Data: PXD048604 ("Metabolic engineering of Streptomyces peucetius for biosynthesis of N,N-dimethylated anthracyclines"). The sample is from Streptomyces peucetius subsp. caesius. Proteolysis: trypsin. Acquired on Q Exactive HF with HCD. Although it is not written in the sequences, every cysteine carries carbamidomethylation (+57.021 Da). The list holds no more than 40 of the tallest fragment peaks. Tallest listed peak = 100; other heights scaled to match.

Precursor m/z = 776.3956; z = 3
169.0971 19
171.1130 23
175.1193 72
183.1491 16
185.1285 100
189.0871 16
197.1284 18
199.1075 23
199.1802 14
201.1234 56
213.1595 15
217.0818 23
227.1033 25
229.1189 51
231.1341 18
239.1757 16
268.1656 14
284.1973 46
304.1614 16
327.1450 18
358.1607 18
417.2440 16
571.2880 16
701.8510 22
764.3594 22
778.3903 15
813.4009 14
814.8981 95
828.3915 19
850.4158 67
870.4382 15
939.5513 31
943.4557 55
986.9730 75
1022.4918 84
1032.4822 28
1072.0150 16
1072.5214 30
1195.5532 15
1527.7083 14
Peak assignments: y1 +R = 175.1193 | y2 +E = 304.1614 | y3 +L = 417.2440 | y12^2+ = 701.8510 | y14^2+ +PE = 814.8981 | y15^2+ +A = 850.4158 | y16^2+ +W = 943.4557 | y17^2+ +S = 986.9730 | y18^2+ +A = 1022.4918 | y19^2+ +V = 1072.0150 | b2 +AL = 185.1285 | b3 +V = 284.1973 | y7-17 = 870.4382 | int(AP) = 169.0971 | int(VA) = 171.1130 | int(ES-28) = 189.0871 | int(PE-28) = 199.1075 | int(EV-28) = 201.1234 | int(LV) = 213.1595 | int(ES) = 217.0818 | int(PE) = 227.1033 | int(EV) = 229.1189 | int(EEV) = 358.1607 | y19^2+ isotope = 1072.5214
Leading candidate: ALVASWAPESAEEVGRQELER
Assignment confidence: confident, 99%
Mods: none | Chemical formula: C100H159N29O35 | Calculated monoisotopic mass: 2326.1553 Da | Share of listed intensity explained: 77% | Cleavages seen: 10 of 20 | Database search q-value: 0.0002 | Observed mass: 2326.165 Da | Order not shown by the fragments: A1-L2, P8-E9, S10-E18